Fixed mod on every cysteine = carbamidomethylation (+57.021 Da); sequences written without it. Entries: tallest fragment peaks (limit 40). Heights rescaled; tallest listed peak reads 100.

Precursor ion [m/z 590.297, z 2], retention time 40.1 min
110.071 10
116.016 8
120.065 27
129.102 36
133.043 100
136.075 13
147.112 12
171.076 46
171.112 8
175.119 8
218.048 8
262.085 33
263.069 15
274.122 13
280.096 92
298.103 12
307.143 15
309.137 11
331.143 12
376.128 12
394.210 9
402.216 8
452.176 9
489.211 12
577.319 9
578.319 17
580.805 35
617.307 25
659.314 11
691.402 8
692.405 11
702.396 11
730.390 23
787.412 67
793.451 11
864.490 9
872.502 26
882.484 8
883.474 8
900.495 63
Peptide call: KICSQIGLCT
Assignment confidence: 99%
Modified residues: only the fixed ones | Elemental formula: C48H86N14O16S2 | Backbone bonds with an ion: 6 of 9 | Neutral mass: 1178.579 Da | Cleavage: one end was not made by the enzyme | Stretches of unproven order: K1-C3, S4-Q5
Labelled peaks: 120.065 y1 +T; 280.096 y2 +C; 402.216 b3 +KIC; 617.307 b5 +SQ; 730.390 b6 +I; 787.412 b7 +G; 394.210 b7++; 900.495 b8 +L; 262.085 y2-H2O; 882.484 b8-H2O; 883.474 b8-NH3; 702.396 a6; 872.502 a8; 171.112 internal IG; 274.122 internal IC; 331.143 internal GLC; 376.128 internal CSQ; 489.211 internal ICSQ; 133.043 Imm-C(cam)

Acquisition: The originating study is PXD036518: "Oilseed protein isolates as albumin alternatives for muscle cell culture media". Conditions of this sample: organism: Brassica napus; material: rapeseed protein isolate; extract: alkaline extraction, acid precipitation, soluble at pH 7.2, ultrafiltration 3 kDa. Proteolytic enzyme: trypsin. Acquisition details: instrument Orbitrap Exploris 480, fragmentation HCD.